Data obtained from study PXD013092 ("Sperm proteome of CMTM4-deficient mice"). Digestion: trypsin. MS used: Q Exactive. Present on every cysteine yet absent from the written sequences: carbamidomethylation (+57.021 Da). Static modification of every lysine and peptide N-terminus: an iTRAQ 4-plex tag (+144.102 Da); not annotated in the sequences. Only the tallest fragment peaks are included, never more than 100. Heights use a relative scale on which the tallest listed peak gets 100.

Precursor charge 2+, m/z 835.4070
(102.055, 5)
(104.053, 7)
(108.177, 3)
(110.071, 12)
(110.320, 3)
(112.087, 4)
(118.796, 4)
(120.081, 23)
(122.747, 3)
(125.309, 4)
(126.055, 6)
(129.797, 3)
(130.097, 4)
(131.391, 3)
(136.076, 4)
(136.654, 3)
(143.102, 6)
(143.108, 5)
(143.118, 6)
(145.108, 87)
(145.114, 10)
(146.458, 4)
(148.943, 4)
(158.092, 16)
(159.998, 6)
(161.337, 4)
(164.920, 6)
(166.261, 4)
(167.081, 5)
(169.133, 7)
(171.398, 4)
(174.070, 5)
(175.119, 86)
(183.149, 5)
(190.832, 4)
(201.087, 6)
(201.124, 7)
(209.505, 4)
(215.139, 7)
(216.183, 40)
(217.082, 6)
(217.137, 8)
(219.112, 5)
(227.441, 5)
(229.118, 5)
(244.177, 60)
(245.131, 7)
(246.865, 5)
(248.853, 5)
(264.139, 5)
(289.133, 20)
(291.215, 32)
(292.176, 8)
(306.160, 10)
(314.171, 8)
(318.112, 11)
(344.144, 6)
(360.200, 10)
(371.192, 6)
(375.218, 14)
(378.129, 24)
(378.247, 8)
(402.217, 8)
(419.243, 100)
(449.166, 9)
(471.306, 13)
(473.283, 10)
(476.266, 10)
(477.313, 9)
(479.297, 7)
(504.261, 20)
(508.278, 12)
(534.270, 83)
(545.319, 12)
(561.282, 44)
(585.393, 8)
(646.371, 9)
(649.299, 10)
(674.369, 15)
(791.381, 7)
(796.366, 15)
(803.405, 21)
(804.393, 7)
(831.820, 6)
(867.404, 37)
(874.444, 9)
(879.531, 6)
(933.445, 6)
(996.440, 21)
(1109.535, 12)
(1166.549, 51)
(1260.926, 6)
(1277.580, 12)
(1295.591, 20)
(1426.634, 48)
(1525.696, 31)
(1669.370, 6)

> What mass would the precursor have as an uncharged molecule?
1668.799 Da, calculated as (m/z − 1.00728) × 2.

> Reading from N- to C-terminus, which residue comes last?
Arginine (R)

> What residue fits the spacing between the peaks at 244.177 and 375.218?
That is a gap of 131.041, so it matches methionine (M) (residue mass 131.040).

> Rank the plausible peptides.
VMEGLEAFDDLMR
P(correct): 99%

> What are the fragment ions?
102.055 (imm. E); 104.053 (imm. M); 112.087 (imm. R-NH3); 120.081 (imm. F); 145.108 (tag ion); 158.092 (y1-NH3); 175.119 (y1); 201.087 (EA internal); 201.124 (DL-CO internal); 216.183 (a1); 217.137 (LM-CO internal); 219.112 (AF internal); 229.118 (DL internal); 244.177 (b1); 245.131 (LM internal); 289.133 (y2-NH3); 306.160 (y2); 314.171 (LEA internal); 318.112 (MEG internal); 344.144 (DDL internal); 371.192 (GLEA internal); 375.218 (b2); 378.129 (FDD internal); 402.217 (y3-NH3); 419.243 (y3); 449.166 (AFDD internal); 476.266 (a3); 504.261 (b3); 534.270 (y4); 561.282 (b4); 646.371 (a5); 649.299 (y5); 674.369 (b5); 796.366 (y6); 803.405 (b6); 867.404 (y7); 874.444 (b7); 996.440 (y8); 1109.535 (y9); 1166.549 (y10); 1277.580 (y11-H2O); 1295.591 (y11); 1426.634 (y12)